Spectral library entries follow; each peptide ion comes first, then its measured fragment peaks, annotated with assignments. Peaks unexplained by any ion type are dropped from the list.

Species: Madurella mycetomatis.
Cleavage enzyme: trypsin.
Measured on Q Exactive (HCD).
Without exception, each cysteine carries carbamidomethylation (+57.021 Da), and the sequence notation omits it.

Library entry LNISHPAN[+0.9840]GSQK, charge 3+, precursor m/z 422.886
141.10 168 int(PA-CO)
147.11 207 y1
169.10 114 int(PA)
173.13 123 int(IS-CO)
183.11 431 int(IS-H2O)
197.10 217 int(SH-CO)
200.14 363 a2
201.12 52 int(IS)
207.09 112 int(SH-H2O)
211.11 263 b2-NH3
225.10 464 int(SH)
228.13 303 b2
235.12 138 int(HP)
257.16 96 y2-H2O
258.14 195 y2-NH3
275.17 63 y2
284.12 79 int(PAN[+0.9840])
320.17 172 int(ISH-H2O)
338.18 76 int(ISH)
341.15 94 int(PAN[+0.9840]G)
351.67 89 y7^2
362.20 85 y3
401.21 69 y4-H2O
419.23 380 y4
428.18 58 int(PAN[+0.9840]GS)
452.23 75 int(NISH)
516.24 84 y5-H2O
517.23 164 y5-NH3
534.25 597 y5
556.24 119 int(PAN[+0.9840]GSQ)
605.29 282 y6
684.33 185 y7-H2O
685.32 128 y7-NH3
702.34 999 y7
926.43 66 y9
Reliability: confident, 99%

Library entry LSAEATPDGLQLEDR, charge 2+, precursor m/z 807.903
173.13 48 a2
175.12 364 y1
183.11 114 b2-H2O
254.15 110 b3-H2O
272.13 71 int(AEA)
288.12 119 int(SAE)
290.15 85 y2
314.13 111 int(TPD)
359.16 92 int(SAEA)
419.19 109 y3
521.77 75 y9^2
672.32 86 y12^2
830.44 617 y7
945.46 109 y8
1042.52 999 y9
1143.56 184 y10
1214.60 146 y11
Reliability: confident, 99%

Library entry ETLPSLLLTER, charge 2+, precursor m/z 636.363
157.10 64 int(PS-CO)
167.08 161 int(PS-H2O)
173.13 48 int(SL-CO)
175.12 258 y1
183.11 40 int(SL-H2O)
183.15 47 int(LP-CO)
185.09 205 int(PS)
187.14 53 int(TL-CO)
197.13 47 int(TL-H2O)
201.12 105 int(SL)
203.10 110 a2
211.14 48 int(LP)
213.09 413 b2-H2O
215.14 59 int(TL)
227.18 35 int(LL)
231.10 145 b2
280.17 177 int(LPS-H2O)
298.18 213 int(LPS)
304.16 51 y2
314.21 37 int(SLL)
326.17 57 b3-H2O
405.21 112 y3
411.26 65 int(LPSL)
518.29 231 y4
631.38 251 y5
744.46 254 y6
813.47 40 y7-H2O
831.50 431 y7
910.54 67 y8-H2O
911.52 112 y8-NH3
928.55 999 y8
1041.63 48 y9
Reliability: confident, 99%

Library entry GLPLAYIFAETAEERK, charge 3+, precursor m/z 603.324
143.12 616 a2
171.11 145 b2
268.16 123 b3
282.18 989 int(PLA)
303.21 165 y2
348.19 230 int(LAY)
432.26 287 y3
445.24 435 int(PLAY)
558.33 296 int(PLAYI)
561.30 186 y4
632.33 393 y5
705.40 160 int(PLAYIF)
733.38 661 y6
862.43 487 y7
933.46 621 y8
1080.53 999 y9
1193.60 239 y10
1427.73 236 y12
Reliability: confident, 99%